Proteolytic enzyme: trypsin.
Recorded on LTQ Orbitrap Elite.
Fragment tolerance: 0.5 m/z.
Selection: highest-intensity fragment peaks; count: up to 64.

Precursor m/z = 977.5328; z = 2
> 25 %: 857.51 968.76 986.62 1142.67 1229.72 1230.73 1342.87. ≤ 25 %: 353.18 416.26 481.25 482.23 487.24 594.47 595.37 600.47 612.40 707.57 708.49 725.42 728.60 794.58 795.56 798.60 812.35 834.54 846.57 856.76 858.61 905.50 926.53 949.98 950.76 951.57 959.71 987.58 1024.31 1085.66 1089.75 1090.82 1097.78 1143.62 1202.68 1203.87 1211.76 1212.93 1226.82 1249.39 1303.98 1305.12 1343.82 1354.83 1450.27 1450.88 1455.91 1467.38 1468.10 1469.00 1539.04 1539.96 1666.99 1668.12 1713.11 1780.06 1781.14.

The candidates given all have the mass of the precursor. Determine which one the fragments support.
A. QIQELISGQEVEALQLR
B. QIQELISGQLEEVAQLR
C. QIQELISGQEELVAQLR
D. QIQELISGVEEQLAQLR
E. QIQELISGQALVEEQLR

D (QIQELISGVEEQLAQLR). b and y ions matched to peaks: 17 for A, 17 for B, 17 for C, 24 for D and 15 for E.

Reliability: 99%
Interpreted peaks: 1229.72 (y11), 1142.67 (y10), 986.62 (y8), 1230.73 (y11 iso1), 1342.87 (y12), 857.51 (y7), 708.49 (b6-17), 728.60 (y6), 487.24 (y4), 1143.62 (y10 iso1), 595.37 (b5-17), 600.47 (y5), 1780.06 (b16), 987.58 (y8 iso1), 1343.82 (y12 iso1), 725.42 (b6), 482.23 (b4-17), 950.76 (b9-18), 1539.04 (b14), 812.35 (b7), 1085.66 (y9), 707.57 (b6-18), 1539.96 (b14 iso1), 416.26 (y3), 1450.88 (b13-17), 612.40 (b5), 1666.99 (b15), 858.61 (y7 iso1), 1226.82 (b11), 795.56 (b7-17), 1781.14 (b16 iso1), 1668.12 (b15 iso1), 794.58 (b7-18), 353.18 (b3-17), 1713.11 (y15), 1211.76 (y11-18), 481.25 (b4-18), 594.47 (b5-18), 1455.91 (y13), 1354.83 (b12), 1097.78 (b10), 1212.93 (y11-18 iso1)